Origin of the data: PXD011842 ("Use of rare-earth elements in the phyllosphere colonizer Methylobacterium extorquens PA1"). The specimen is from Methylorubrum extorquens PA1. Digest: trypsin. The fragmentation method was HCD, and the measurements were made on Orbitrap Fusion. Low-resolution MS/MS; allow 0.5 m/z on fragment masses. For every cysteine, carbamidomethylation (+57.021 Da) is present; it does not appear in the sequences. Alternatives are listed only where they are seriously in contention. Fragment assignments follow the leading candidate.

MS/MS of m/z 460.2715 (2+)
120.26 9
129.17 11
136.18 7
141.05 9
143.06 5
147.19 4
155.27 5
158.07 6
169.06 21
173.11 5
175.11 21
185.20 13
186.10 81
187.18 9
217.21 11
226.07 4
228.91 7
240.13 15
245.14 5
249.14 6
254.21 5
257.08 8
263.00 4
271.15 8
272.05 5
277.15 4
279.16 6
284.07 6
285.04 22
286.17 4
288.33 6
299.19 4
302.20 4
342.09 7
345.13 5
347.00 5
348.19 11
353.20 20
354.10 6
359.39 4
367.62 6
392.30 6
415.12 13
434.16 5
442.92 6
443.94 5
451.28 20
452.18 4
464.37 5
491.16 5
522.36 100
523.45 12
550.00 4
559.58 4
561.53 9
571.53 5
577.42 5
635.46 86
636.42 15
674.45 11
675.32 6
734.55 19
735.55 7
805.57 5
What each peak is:
  136.18 imm. Y
  169.06 b2-NH3
  175.11 y1
  186.10 b2
  257.08 a3
  271.15 y2-NH3
  285.04 b3
  288.33 y2
  522.36 y4
  523.45 y4 iso1
  635.46 y5
  636.42 y5 iso1
  734.55 y6
  735.55 y6 iso1
Proposed peptide: ANVIAYLR
Match confidence: 0.99
Molecular formula: C42H70N12O11
Calculated monoisotopic mass: 918.5287 Da
Precursor neutral mass: 918.528 Da
Stretches of unproven order: A1-N2, A5-Y6